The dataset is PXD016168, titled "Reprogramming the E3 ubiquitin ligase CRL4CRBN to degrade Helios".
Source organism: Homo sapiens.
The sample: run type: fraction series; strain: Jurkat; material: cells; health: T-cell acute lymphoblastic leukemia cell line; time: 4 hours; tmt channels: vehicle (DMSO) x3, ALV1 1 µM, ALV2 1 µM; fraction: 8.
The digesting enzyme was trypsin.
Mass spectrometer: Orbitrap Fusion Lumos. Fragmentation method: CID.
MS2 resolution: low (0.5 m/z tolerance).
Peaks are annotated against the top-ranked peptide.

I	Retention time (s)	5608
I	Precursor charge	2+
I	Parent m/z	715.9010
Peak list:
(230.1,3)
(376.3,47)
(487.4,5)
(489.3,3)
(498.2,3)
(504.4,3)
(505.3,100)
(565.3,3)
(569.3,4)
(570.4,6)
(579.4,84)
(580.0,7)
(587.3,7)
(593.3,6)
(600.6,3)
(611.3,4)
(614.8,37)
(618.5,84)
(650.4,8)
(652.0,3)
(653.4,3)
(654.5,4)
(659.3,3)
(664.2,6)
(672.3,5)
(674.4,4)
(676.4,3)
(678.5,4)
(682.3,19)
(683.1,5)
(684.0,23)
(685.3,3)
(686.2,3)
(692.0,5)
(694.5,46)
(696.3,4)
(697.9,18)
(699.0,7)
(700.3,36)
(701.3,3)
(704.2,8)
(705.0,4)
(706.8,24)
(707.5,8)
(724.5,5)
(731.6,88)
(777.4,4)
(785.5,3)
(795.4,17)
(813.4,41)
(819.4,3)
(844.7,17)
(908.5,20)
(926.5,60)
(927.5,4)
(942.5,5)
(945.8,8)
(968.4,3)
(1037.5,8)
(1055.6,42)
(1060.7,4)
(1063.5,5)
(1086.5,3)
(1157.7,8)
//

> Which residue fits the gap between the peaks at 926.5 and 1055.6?
Subtraction gives 129.1, which matches the residue mass of glutamate (E) (129.0).

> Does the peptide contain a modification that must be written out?
Yes. The peptide carries the following: a TMT 6/10/11-plex tag on K11.

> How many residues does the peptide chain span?
11 residues long.

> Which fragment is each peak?
376.3 -> y1, 505.3 -> y2, 569.3 -> b6-H2O, 579.4 -> y8 2+, 587.3 -> b6, 614.8 -> y9 2+, 618.5 -> y3, 682.3 -> b7-H2O, 683.1 -> b7-H2O 13C, 700.3 -> b7, 701.3 -> b7 13C, 706.8 -> prec-H2O 2+, 731.6 -> y4, 795.4 -> b8-H2O, 813.4 -> b8, 844.7 -> y5, 908.5 -> b9-H2O, 926.5 -> b9, 927.5 -> b9 13C, 945.8 -> y6, 1037.5 -> b10-H2O, 1055.6 -> b10, 1060.7 -> y7, 1157.7 -> y8

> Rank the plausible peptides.
- SDAPDTLLLEK[+229.1629]: 99%

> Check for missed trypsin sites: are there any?
Missed cleavages: none.